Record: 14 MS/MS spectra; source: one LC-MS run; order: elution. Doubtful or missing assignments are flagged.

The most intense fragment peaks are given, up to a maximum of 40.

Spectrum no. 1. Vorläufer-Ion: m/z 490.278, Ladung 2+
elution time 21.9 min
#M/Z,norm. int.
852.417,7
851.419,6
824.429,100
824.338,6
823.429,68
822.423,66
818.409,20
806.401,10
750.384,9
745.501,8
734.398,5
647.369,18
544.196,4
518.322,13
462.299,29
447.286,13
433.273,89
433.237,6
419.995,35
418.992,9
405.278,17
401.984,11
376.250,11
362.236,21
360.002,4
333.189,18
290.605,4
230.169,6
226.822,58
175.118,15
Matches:
1. [+304.2071]-AAAESAR | 80%
Marked peaks:
333.189: y3
647.369: b4
175.118: y1
447.286: b2
518.322: b3
376.250: b1
734.398: b5

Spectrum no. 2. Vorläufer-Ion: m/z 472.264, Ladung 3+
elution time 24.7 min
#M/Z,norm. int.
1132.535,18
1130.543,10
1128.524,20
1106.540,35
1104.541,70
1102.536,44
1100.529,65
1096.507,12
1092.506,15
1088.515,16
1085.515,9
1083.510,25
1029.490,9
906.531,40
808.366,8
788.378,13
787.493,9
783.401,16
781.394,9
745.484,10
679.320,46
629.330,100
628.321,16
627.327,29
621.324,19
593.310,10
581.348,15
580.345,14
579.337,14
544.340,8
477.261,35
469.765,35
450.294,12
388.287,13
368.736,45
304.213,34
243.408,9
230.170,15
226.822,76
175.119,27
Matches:
1. [+304.2071]-GDSDEK[+304.2071]R | 55%
Marked peaks:
679.320: b4
368.736: y3 2+
469.765: y5 2+
477.261: b2
304.213: y2 2+
175.119: y1
808.366: b5

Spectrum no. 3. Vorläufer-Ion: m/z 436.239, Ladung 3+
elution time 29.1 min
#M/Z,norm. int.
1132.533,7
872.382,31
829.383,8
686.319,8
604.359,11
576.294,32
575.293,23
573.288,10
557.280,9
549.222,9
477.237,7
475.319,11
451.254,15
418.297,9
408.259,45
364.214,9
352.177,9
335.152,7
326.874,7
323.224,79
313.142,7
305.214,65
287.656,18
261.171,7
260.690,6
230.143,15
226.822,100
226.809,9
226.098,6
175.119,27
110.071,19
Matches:
1. [+304.2071]-LGEEDRQR | 95%
Marked peaks:
305.214: whole tag
872.382: y7-NH3
175.119: y1
287.656: y4 2+
230.143: y3 2+
475.319: b2
604.359: b3
557.280: y4-NH3
352.177: y5 2+
418.297: b1
686.319: y5-NH3

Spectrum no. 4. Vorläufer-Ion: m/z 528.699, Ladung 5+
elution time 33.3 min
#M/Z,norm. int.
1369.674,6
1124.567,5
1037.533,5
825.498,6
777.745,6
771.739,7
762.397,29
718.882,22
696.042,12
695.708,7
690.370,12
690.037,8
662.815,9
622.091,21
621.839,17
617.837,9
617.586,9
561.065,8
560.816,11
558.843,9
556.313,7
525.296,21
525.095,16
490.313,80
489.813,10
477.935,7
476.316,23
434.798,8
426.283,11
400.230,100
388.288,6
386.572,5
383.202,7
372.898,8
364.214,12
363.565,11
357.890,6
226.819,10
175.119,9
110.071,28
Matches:
1. [+304.2071]-K[+304.2071]GGQHSGGNFK[+304.2071]NDPQR | 90%
Marked peaks:
400.230: y3
490.313: b4 2+
762.397: y11 2+
110.071: Imm-H
718.882: y10 2+
525.296: prec-NH3 5+
525.095: prec-H2O 5+
690.370: y9 2+
426.283: b3 2+
175.119: y1
558.843: b5 2+
372.898: b5 3+
477.935: b9 3+
383.202: y3-NH3

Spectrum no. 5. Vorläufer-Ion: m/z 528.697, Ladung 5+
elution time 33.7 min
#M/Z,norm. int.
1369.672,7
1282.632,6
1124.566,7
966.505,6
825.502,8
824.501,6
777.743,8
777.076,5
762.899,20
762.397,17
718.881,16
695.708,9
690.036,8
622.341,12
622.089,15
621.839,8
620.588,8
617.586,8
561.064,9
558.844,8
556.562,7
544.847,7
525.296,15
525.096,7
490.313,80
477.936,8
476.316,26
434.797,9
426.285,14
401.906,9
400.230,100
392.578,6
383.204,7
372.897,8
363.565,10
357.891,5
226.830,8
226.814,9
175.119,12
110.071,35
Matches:
1. [+304.2071]-K[+304.2071]GGQHSGGNFK[+304.2071]NDPQR | 90%
Marked peaks:
400.230: y3
490.313: b4 2+
110.071: Imm-H
762.899: y11 2+ 13C
762.397: y11 2+
718.881: y10 2+
525.296: prec-NH3 5+
426.285: b3 2+
175.119: y1
401.906: b6 3+
558.844: b5 2+
372.897: b5 3+
477.936: b9 3+
383.204: y3-NH3
525.096: prec-H2O 5+

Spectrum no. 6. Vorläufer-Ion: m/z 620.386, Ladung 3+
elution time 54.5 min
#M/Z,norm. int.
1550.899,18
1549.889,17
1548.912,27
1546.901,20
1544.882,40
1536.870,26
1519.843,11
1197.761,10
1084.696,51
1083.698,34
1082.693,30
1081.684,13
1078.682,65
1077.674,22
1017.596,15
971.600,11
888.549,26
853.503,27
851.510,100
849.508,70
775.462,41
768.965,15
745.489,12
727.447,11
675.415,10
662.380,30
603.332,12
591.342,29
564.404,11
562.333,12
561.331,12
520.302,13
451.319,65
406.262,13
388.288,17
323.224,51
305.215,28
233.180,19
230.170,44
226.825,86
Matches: none found

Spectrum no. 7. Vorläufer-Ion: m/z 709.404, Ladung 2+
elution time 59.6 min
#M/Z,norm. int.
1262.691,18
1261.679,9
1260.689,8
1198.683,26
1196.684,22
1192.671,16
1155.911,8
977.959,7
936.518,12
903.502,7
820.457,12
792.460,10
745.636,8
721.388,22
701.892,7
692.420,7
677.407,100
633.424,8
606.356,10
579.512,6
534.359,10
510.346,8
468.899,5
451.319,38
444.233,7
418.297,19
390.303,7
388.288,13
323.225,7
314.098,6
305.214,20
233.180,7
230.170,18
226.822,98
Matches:
1. [+304.2071]-LGMDVM[+15.9949]K[+304.2071] | 80%
2. [+304.2071]-IGMDVM[+15.9949]K[+304.2071] | 20%
Mass alone cannot separate the I and L versions.
Marked peaks for the first candidate:
677.407: prec-CH4SO 2+
451.319: y1
721.388: b4
305.214: whole tag
418.297: b1
936.518: y6-CH4SO
820.457: b5
792.460: a5
606.356: b3
534.359: y2-CH4SO
633.424: y3-CH4SO
390.303: a1

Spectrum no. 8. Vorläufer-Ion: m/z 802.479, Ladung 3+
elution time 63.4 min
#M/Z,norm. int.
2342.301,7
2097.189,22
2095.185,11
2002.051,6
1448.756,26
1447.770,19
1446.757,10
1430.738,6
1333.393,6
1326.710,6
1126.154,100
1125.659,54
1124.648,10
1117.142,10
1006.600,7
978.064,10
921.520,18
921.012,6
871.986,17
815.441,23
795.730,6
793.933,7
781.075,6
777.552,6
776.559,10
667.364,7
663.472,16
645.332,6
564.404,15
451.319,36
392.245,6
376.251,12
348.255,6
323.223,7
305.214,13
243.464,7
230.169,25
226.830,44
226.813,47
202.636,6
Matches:
1. [+304.2071]-ASTAMEK[+304.2071]SNTIVLK[+304.2071] | 85%
Marked peaks:
451.319: y1
815.441: b10 2+
921.520: b12 2+
871.986: b11 2+
663.472: y3
564.404: y2
305.214: whole tag
376.251: b1
776.559: y4
978.064: b13 2+
1006.600: y13-H2O 2+
348.255: a1

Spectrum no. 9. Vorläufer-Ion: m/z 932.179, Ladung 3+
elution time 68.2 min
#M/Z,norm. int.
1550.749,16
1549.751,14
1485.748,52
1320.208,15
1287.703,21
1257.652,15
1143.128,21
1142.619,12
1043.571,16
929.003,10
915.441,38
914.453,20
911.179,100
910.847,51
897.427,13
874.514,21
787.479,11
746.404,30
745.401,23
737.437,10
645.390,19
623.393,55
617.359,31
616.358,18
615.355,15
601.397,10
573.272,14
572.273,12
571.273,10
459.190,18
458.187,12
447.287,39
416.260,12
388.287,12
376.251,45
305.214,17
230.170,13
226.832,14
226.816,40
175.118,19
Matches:
1. [+304.2071]-AAPTPAK[+304.2071]PMGPNDYM[+15.9949]VIGLAR | 90%
Marked peaks:
911.179: prec-CH4SO 3+ 13C
623.393: b7 2+
1485.748: y14-CH4SO
910.847: prec-CH4SO 3+
376.251: b1
447.287: b2
874.514: y8-CH4SO
645.390: b4
175.118: y1
305.214: whole tag
1550.749: y14 13C
1257.652: y12-CH4SO
1549.751: y14
416.260: y4
737.437: b9 2+
601.397: int(PAK[+304.2071])
929.003: b13 2+

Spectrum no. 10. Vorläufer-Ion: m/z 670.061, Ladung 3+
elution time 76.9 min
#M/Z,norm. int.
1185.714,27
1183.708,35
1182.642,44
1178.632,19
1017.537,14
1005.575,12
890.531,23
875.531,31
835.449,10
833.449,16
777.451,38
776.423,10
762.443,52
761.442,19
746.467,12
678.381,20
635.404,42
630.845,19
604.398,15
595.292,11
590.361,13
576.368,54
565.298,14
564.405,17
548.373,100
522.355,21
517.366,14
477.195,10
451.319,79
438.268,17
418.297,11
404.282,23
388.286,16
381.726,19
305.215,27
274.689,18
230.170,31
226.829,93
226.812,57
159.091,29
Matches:
1. [+304.2071]-GTIWLEGQAISPK[+304.2071] | 95%
Marked peaks:
548.373: y2
451.319: y1
576.368: b3
762.443: b4
635.404: y3
875.531: b5
159.091: Imm-W
305.215: whole tag
274.689: y2 2+

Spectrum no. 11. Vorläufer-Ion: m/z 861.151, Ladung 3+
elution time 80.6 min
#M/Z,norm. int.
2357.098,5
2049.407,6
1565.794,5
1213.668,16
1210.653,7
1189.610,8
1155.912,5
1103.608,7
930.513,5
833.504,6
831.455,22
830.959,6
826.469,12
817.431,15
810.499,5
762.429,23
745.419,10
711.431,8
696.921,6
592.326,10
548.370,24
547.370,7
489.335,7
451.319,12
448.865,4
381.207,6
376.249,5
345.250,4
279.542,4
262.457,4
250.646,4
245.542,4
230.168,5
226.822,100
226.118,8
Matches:
1. [+304.2071]-AILDK[+304.2071]AGDMQLPQVNGFR | 90%
Marked peaks:
817.431: y7
826.469: b10 2+
592.326: y5
1189.610: y10
489.335: b2
1103.608: y17 2+
696.921: b8 2+
376.249: b1
930.513: y8

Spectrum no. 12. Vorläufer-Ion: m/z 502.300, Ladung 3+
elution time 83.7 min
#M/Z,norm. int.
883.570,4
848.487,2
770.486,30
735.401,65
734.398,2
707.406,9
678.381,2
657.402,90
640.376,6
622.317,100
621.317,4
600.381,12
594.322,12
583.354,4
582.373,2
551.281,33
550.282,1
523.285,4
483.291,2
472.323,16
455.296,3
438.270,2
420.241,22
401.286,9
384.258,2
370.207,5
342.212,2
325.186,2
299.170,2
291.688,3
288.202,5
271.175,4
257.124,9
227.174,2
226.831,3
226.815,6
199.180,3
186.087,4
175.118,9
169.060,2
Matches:
1. [+304.2071]-DMALIGQALIR | 99%
Marked peaks:
622.317: b3
657.402: y6
735.401: b4
551.281: b2
770.486: y7
420.241: b1
472.323: y4
600.381: y5
594.322: a3
401.286: y3
175.118: y1
707.406: a4
257.124: int(GQA)
640.376: y6-NH3
370.207: int(IGQA)
288.202: y2
271.175: y2-NH3
883.570: y8
583.354: y5-NH3
523.285: a2
186.087: int(GQ)
199.180: int(LI-CO)
455.296: y4-NH3
227.174: int(LI)
384.258: y3-NH3
848.487: b5
299.170: int(IGQ)

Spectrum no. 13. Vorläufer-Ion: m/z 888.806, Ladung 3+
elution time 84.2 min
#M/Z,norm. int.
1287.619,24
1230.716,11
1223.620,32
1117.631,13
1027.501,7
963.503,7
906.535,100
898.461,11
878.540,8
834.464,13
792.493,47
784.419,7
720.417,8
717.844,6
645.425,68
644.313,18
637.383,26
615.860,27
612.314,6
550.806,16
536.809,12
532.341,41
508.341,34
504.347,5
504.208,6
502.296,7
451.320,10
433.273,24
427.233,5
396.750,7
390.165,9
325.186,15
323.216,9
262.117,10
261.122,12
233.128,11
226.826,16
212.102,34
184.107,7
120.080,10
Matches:
1. [+304.2071]-QVIFNPNLFPYENM[+15.9949]EGK[+304.2071] | 99%
Marked peaks:
906.535: b5
645.425: b3
792.493: b4
532.341: b2
508.341: y2
212.102: int(NP)
1223.620: y8-CH4SO
637.383: y3
1287.619: y8
433.273: b1
644.313: y8 2+
325.186: int(PNL)
1117.631: b7
834.464: y5-CH4SO
261.122: int(PY)
1230.716: b8
898.461: y5
233.128: int(PY-CO)
262.117: int(FN)
120.080: Imm-F
451.320: y1
390.165: int(PYE)
878.540: a5
720.417: y4-CH4SO
1027.501: y6
784.419: y4
963.503: y6-CH4SO
184.107: int(NP-CO)
504.208: int(PYEN)
612.314: y8-CH4SO 2+
717.844: y9 2+
504.347: a2

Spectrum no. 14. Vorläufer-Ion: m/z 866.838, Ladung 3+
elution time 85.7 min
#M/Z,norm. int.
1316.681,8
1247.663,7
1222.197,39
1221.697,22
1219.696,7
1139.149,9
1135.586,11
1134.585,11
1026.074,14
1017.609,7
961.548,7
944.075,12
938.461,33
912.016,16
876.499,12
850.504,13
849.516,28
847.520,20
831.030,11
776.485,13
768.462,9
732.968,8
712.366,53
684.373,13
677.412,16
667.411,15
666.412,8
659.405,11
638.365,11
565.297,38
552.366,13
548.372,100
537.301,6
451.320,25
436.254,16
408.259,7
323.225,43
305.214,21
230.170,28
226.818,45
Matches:
1. [+304.2071]-MLPSK[+304.2071]EVEQTGLEPK[+304.2071] | 80%
Marked peaks:
548.372: y2
451.320: y1
305.214: whole tag
847.520: y5
436.254: b1
677.412: y3
1026.074: b13 2+
876.499: b10 2+
659.405: y3-H2O
961.548: b12 2+
408.259: a1

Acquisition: Protease used: trypsin. The peptides were measured on Orbitrap Fusion Lumos.